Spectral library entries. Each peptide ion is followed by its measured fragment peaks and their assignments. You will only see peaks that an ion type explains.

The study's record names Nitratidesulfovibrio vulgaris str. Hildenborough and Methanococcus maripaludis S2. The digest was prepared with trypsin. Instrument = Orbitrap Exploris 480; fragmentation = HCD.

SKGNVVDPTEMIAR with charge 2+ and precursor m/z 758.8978
[172.072]=0.031 int GN
[175.120]=0.089 y1+
[186.126]=0.018 int KG
[198.125]=0.040 b2-H2O+
[199.109]=0.019 b2-NH3+
[214.120]=0.029 int NV
[216.135]=0.203 b2+
[246.157]=0.026 y2+
[255.146]=0.047 b3-H2O+
[271.141]=0.068 int GNV
[273.157]=0.036 b3+
[342.175]=0.037 b7-NH3++
[359.242]=0.019 y3+
[387.200]=0.083 b4+
[399.238]=0.021 int KGNV
[409.220]=0.020 y7++
[458.275]=0.126 a5+
[468.263]=0.021 b5-H2O+
[469.243]=0.102 b5-NH3+
[486.270]=0.192 b5+
[490.283]=0.059 y4+
[557.342]=0.050 a6+
[568.314]=0.039 b6-NH3+
[585.339]=0.112 b6+
[619.322]=0.016 y5+
[683.340]=0.028 b7-NH3+
[700.366]=0.206 b7+
[715.381]=0.065 y13++
[720.373]=0.023 y6+
[749.885]=0.050 p-H2O++
[750.380]=0.167 p-NH3++
[800.402]=0.025 y7-NH3+
[817.427]=1.000 y7+
[915.436]=0.021 y8-NH3+
[932.455]=0.445 y8+
[1027.514]=0.016 b10+
[1031.524]=0.559 y9+
[1130.591]=0.114 y10+
[1158.561]=0.013 b11+
[1159.570]=0.018 b11+ isotope
[1244.634]=0.073 y11+
[1284.630]=0.013 y12-NH3+
[1301.657]=0.343 y12+
Probability: 99%

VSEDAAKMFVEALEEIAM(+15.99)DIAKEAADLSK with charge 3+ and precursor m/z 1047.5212
[120.081]=0.162 imm(F)
[129.102]=0.892 y1-H2O+
[130.087]=0.230 y1-NH3+
[147.113]=0.560 y1+
[187.108]=0.218 b2+
[216.135]=0.173 y2-H2O+
[234.145]=0.966 y2+
[332.110]=0.206 int SED
[347.230]=0.832 y3+
[372.178]=0.313 int LEE
[403.145]=0.285 int SEDA
[431.179]=0.274 b4+
[443.215]=0.285 int EALE
[462.257]=0.412 y4+
[484.206]=0.168 b5-H2O+
[502.217]=0.280 b5+
[523.303]=0.185 y10++
[533.294]=0.331 y5+
[555.241]=0.252 b6-H2O+
[573.248]=0.489 b6+
[604.331]=0.480 y6+
[639.808]=0.331 b12++
[689.848]=0.245 y13++
[690.354]=0.278 y13++ isotope
[696.345]=0.172 b13++
[701.350]=0.333 b7+
[733.378]=0.592 y7+
[760.869]=0.252 b14++
[761.370]=0.256 b14++ isotope
[825.392]=0.258 b15++
[825.896]=0.345 b15++ isotope
[832.380]=0.444 b8+
[833.386]=0.469 b8+ isotope
[861.468]=0.622 y8+
[932.505]=1.000 y9+
[979.456]=0.313 b9+
[1041.853]=0.787 p-NH3+++
[1045.586]=0.559 y10+
[1078.522]=0.317 b10+
[1081.557]=0.173 y20++
[1082.058]=0.254 y20++ isotope
[1155.099]=0.197 y21++
[1160.618]=0.654 y11+
[1207.573]=0.171 b11+
[1220.604]=0.341 y22++
[1243.651]=0.164 y12-CH4SO+
[1244.656]=0.170 y12-CH4SO+ isotope
[1278.613]=0.289 b12+
[1307.665]=0.200 y12+
[1314.697]=0.231 y13-CH4SO+
[1378.693]=0.379 y13+
Probability: 99%

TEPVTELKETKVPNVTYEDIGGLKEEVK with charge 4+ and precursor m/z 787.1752
[129.103]=0.173 y1-H2O+
[130.087]=0.043 y1-NH3+
[136.076]=0.108 imm(Y)
[147.113]=0.105 y1+
[203.103]=0.597 a2+
[231.098]=0.459 b2+
[246.182]=0.173 y2+
[298.178]=0.040 int PVT
[311.173]=0.075 int VPN
[315.168]=0.231 int NVT
[427.221]=0.080 b4+
[428.254]=0.044 int GLKE
[430.251]=0.081 y8++
[486.792]=0.172 y9++
[504.269]=0.039 y4+
[540.307]=0.054 int PVTEL
[544.309]=0.039 y10++
[597.646]=0.273 y16+++
[632.370]=0.042 y5+
[678.374]=0.041 b12++
[690.359]=0.058 y12++
[729.651]=0.654 y26++++
[729.903]=1.000 y26++++ isotope
[740.882]=0.080 y13++
[790.419]=0.062 y14++
[802.472]=0.059 y7+
[830.464]=0.070 y22+++
[847.440]=0.051 y15++
[859.492]=0.227 y8+
[895.968]=0.521 y16++
[907.161]=0.191 y24+++
[940.179]=0.064 y25+++
[945.501]=0.072 y17++
[972.535]=0.937 y26+++
[1124.599]=0.039 y20++
[1216.646]=0.072 y11+
[1355.747]=0.037 b12+
[1379.701]=0.057 y12+
[1480.769]=0.054 y13+
Probability: 99%

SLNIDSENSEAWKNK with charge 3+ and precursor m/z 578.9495
[129.102]=0.367 y1-H2O+
[147.113]=0.105 y1+
[173.129]=1.000 a2+
[183.113]=0.055 b2-H2O+
[201.124]=0.241 b2+
[261.157]=0.091 y2+
[315.167]=0.076 b3+
[389.247]=0.047 y3+
[575.330]=0.069 y4+
[596.782]=0.117 y10++
[646.378]=0.065 y5+
[654.298]=0.241 y11++
[710.843]=0.105 y12++
[759.348]=0.089 b7+
[767.862]=0.198 y13++
[775.418]=0.051 y6+
[862.449]=0.059 y7+
[976.487]=0.085 y8+
[1192.566]=0.064 y10+
[1307.590]=0.120 y11+
Probability: 99%